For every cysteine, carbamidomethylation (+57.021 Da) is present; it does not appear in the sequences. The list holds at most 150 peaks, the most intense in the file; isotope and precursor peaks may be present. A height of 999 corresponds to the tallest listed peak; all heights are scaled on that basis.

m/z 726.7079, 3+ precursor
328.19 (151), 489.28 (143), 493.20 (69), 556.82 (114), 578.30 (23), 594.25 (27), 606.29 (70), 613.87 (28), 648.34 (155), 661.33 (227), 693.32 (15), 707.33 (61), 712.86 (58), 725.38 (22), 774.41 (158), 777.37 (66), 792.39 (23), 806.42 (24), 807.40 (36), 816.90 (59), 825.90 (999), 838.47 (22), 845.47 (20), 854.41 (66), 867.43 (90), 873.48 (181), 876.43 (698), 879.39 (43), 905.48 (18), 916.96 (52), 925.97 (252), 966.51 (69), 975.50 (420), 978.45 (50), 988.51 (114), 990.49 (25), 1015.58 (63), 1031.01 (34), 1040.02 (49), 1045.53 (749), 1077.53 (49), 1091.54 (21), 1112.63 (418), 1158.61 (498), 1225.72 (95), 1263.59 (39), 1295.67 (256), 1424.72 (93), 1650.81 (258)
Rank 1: VEVVTPEEHLGDVIGDLNSR [confident, 99%]
Formula: C93H152N26O34
Theoretical neutral mass: 2177.0964 Da
Precursor mass error: +2.5 ppm
Share of listed intensity explained: 81%
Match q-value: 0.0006
Observed mass: 2177.102 Da
Stretches of unproven order: P6-E7, G15-D16, L17-R20
Fragment ions: 328.19 b3, 489.28 y4, 493.20 internal-PEEH, 606.29 internal-PEEHL, 648.34 y12++, 661.33 y6, 712.86 y13++, 774.41 y7, 816.90 y15-H2O++, 825.90 y15++, 867.43 y16-H2O++, 873.48 y8, 876.43 y16++, 916.96 y17-H2O++, 925.97 y17++, 966.51 y18-H2O++, 975.50 y18++, 988.51 y9, 1031.01 y19-H2O++, 1040.02 y19++, 1045.53 y10, 1158.61 y11, 1295.67 y12, 1424.72 y13, 1650.81 y15

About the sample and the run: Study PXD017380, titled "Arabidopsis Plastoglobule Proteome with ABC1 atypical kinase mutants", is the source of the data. In terms of species, the sample is from Arabidopsis thaliana. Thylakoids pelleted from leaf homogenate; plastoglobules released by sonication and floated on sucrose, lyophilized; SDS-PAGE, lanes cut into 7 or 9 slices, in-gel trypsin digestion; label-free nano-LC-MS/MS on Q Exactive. Experimental condition: strain: Col-0; time: 2.5 weeks growth; medium: soil, 16 hour photoperiod. Digestion: trypsin. Measured on Q Exactive.